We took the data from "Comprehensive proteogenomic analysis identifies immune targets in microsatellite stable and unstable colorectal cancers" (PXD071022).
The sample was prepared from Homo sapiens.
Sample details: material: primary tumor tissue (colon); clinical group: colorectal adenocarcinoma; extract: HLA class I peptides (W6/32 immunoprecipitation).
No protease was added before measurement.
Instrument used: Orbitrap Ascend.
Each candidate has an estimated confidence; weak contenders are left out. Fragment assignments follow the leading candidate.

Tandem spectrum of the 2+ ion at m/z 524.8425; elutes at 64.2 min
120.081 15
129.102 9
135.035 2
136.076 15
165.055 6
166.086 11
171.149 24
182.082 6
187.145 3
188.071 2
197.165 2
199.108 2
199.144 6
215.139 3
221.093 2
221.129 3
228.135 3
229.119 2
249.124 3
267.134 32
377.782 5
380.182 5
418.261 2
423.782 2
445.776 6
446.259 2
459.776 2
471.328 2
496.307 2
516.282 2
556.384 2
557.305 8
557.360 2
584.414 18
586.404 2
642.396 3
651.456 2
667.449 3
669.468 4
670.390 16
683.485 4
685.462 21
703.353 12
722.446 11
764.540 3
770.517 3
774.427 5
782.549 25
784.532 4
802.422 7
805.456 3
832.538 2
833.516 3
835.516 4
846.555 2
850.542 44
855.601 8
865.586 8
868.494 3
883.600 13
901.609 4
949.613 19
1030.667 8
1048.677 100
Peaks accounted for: 120.08 F immonium | 166.09 y1+ | 171.15 a2+ | 187.15 internal TL-CO | 199.14 b2+ | 215.14 internal TL | 249.12 y2-H2O+ | 267.13 y2+ | 471.33 internal KKTL | 556.38 b5+ | 651.46 b6-H2O+ | 669.47 b6+ | 722.45 y6+ | 764.54 b7-H2O+ | 782.55 b7+ | 832.54 y7-H2O+ | 833.52 y7-NH3+ | 850.54 y7+ | 855.60 a8+ | 865.59 b8-H2O+ | 883.60 b8+ | 949.61 y8+ | 1048.68 precursor+
Rank 1: VVKKTLITF, 99%
PTMs: none | Molecular formula: C51H89N11O12 | Calculated monoisotopic mass: 1047.6692 Da | Error: +1.2 ppm | Matched intensity: 62% | Bond coverage: 7 of 8 | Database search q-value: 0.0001 | From protein: Alpha-parvin (PARVA, Q9NVD7) | Location: 263-271 | Precursor neutral mass: 1047.670 Da | Order not shown by the fragments: K4-T5